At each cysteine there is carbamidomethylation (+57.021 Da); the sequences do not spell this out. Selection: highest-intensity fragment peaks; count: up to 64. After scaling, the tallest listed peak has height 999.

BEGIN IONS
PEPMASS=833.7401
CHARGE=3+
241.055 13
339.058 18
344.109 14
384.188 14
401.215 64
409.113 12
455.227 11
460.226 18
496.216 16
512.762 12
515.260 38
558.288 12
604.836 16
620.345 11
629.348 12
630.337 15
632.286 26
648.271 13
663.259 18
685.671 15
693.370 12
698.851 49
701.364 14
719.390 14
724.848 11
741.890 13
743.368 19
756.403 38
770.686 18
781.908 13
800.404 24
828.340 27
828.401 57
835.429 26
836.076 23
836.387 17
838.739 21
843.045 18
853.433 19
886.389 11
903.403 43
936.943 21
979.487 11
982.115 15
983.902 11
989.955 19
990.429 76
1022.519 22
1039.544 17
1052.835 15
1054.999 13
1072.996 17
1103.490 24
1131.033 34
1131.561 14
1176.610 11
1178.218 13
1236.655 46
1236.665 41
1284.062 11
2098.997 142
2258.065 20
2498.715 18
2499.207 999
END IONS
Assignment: IQLTDHTNVK[hydroxyisobutyryl]CLSCDLNPER
How sure: strong, 90%
PTMs: hydroxyisobutyrylation on K10 | Elemental formula: C103H171N31O37S2 | Calculated mass: 2498.1894 Da | Intensity explained: 64% | Bond coverage: 10 of 19 | Measured neutral mass: 2498.198 Da
Fragment assignments: 384.19 = y3-NH3, 401.22 = y3, 515.26 = y4, 632.29 = y10(2+), 698.85 = b11(2+), 743.37 = y6, 886.39 = y7-NH3, 903.40 = y7, 990.43 = y8, 1022.52 = b9, 1073.00 = y17(2+), 1236.66 = b10, 2099.00 = b17, 2258.07 = y18, 2499.21 = precursor

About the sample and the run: Derived from Mus musculus. Conditions of this sample: material: kidney. Digest: trypsin. Run on timsTOF Pro. Note that fragments of known charge are reported as if singly charged.